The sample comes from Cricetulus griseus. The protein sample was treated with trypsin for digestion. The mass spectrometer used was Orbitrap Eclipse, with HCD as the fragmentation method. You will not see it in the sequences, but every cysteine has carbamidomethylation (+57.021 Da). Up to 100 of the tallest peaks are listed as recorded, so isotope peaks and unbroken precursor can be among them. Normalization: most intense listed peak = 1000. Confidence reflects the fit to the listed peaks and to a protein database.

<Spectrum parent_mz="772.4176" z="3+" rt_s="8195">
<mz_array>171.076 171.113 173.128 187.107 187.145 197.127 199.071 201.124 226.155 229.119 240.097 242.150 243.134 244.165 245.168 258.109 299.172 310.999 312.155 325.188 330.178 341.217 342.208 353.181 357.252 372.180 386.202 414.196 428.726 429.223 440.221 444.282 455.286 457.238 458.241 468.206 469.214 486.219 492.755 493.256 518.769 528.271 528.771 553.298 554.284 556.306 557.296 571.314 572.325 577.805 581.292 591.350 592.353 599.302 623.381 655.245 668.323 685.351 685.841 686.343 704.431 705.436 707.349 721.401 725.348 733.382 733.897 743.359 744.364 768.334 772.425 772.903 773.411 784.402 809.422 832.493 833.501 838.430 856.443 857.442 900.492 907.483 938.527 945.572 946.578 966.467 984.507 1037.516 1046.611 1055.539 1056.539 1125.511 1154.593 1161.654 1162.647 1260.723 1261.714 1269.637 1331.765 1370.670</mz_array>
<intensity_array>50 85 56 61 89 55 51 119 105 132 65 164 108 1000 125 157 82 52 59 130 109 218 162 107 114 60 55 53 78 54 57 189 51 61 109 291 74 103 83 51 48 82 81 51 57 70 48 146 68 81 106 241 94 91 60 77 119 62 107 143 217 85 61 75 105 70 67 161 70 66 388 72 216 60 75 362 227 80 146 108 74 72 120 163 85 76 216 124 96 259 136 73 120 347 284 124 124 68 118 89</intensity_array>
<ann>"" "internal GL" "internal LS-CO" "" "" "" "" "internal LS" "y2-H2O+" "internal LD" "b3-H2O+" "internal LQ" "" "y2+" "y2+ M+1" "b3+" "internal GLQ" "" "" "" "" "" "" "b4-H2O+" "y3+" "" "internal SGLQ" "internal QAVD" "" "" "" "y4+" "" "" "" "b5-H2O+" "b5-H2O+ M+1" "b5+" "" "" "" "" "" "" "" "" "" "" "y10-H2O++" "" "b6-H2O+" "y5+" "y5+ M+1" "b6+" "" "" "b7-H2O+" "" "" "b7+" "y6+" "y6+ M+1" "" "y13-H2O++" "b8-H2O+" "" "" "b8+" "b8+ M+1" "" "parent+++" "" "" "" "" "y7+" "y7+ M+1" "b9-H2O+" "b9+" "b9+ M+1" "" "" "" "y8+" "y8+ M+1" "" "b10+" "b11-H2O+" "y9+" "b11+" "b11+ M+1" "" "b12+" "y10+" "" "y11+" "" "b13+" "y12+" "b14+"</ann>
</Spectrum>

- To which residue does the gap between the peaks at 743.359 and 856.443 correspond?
  That is a gap of 113.084, so it matches leucine or isoleucine (L/I) (residue mass 113.084).

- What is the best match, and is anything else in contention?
  #1 EGALDLSGLQAVDTIQLFSIPK, probability 99%

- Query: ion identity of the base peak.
  The ion y2+ accounts for m/z 244.165: the last 2 residues (PK), charge 1+.

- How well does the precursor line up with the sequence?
  Using the theoretical m/z of 772.4213, one obtains an error of -4.8 ppm.

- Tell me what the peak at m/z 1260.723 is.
  The ion y11+ accounts for m/z 1260.723: the last 11 residues (VDTIQLFSIPK), charge 1+.